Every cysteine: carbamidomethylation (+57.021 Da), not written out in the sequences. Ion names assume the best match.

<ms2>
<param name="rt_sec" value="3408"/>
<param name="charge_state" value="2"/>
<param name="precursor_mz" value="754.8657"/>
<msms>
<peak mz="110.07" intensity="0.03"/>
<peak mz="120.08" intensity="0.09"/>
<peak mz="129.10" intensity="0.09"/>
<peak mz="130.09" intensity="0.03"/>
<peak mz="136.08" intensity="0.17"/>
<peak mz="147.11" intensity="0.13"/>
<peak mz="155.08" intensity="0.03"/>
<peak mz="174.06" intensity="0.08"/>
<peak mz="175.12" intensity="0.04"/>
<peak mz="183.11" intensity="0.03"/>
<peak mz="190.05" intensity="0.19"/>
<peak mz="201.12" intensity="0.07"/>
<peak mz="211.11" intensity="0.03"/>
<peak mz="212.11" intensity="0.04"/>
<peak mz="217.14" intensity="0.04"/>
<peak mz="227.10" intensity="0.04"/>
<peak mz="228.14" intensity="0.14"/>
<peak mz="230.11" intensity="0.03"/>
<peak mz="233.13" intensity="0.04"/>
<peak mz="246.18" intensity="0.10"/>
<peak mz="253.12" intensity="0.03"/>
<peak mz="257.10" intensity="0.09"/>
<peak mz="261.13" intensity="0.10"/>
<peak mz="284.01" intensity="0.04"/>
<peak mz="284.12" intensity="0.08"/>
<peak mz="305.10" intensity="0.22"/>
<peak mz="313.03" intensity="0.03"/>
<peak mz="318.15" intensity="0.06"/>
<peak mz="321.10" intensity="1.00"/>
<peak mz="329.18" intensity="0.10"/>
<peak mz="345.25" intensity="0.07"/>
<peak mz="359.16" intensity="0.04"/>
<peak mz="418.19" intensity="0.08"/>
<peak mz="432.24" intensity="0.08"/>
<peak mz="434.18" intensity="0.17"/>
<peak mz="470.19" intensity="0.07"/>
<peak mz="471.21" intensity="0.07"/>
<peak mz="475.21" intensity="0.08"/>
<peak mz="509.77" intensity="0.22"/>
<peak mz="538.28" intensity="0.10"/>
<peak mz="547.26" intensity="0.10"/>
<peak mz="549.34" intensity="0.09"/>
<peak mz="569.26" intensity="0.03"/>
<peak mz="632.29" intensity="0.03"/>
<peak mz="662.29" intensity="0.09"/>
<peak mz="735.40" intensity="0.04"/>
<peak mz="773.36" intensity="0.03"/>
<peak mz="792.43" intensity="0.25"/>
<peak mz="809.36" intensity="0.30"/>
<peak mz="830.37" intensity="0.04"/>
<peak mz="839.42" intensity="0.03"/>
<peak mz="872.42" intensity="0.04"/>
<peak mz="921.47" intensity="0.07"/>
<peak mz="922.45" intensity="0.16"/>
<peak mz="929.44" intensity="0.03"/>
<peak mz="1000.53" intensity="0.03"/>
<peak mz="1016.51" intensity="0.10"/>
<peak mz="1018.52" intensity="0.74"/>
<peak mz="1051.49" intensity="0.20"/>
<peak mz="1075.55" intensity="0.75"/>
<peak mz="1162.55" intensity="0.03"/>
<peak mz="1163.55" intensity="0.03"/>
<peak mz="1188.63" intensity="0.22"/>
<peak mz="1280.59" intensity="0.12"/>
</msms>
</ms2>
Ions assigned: 147.11: y(1) +K, 246.18: y(2) +V, 345.25: y(3) +V, 549.34: y(5) +GF, 735.40: y(7) +GE, 792.43: y(8) +G, 921.47: y(9) +E, 1018.52: y(10) +P, 509.77: y(10)(2+), 1075.55: y(11) +G, 538.28: y(11)(2+), 1188.63: y(12) +L, 174.06: b(1) +[+42.0106]-M, 321.10: b(2) +M[+15.9949], 434.18: b(3) +L, 129.10: y(1)-H2O, 130.09: y(1)-NH3, 257.10: b(2)-CH4SO, 155.08: internal GP, 227.10: internal PE, 233.13: internal M[+15.9949]L-CO, 261.13: internal M[+15.9949]L, 284.12: internal GPE, 318.15: internal M[+15.9949]LG, 120.08: immonium F
Top hit: [+42.0106]-MM[+15.9949]LGPEGGEGFVVK
Probability correct: 0.55
Runners-up: [+42.0106]-M[+15.9949]MLGPEGGEGFVVK (prob. 0.45)
Protein: Heterogeneous nuclear ribonucleoprotein F (HNRNPF, P52597); Residues: 1-14; Protein's organism: Homo sapiens

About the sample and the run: The sample derives from Homo sapiens. Enzyme: trypsin. The technique used to fragment the peptides was HCD.